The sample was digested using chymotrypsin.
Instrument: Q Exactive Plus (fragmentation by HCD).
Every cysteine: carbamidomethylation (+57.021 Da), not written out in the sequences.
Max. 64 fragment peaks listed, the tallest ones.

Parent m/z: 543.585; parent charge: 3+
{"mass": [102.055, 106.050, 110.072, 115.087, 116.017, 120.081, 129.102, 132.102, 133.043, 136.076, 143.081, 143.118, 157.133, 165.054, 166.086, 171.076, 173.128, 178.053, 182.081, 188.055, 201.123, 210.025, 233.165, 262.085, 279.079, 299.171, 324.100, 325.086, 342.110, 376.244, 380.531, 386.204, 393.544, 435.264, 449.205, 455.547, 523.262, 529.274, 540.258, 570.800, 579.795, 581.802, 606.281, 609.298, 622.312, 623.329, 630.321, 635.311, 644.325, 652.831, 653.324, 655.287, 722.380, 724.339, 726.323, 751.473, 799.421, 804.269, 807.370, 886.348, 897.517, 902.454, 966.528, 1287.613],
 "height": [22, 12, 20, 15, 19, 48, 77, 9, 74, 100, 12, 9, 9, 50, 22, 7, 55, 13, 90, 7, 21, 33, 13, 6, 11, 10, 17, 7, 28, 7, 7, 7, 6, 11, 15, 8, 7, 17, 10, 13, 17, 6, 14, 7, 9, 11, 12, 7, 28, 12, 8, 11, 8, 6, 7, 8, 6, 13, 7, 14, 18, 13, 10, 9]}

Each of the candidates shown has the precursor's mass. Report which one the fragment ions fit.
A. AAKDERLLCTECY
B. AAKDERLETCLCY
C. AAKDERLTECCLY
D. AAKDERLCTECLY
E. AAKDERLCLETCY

AAKDERLLCTECY, labeled A. b and y ions that find a matching peak: 10 for A, 7 for B, 4 for C, 5 for D and 8 for E.

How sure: confident, 99%
Fragment assignments: imm E = 102.055, a2 = 115.087, imm C(cam) = 133.043, imm Y = 136.076, b2 = 143.081, y1 = 182.081, y2-H2O = 324.100, y2 = 342.110, b4 = 386.204, b9²⁺ = 529.274, b10-H2O²⁺ = 570.800, b10²⁺ = 579.795, b11-H2O²⁺ = 635.311, b11²⁺ = 644.325, b6-H2O = 653.324, b12²⁺ = 724.339, b8 = 897.517, b11 = 1287.613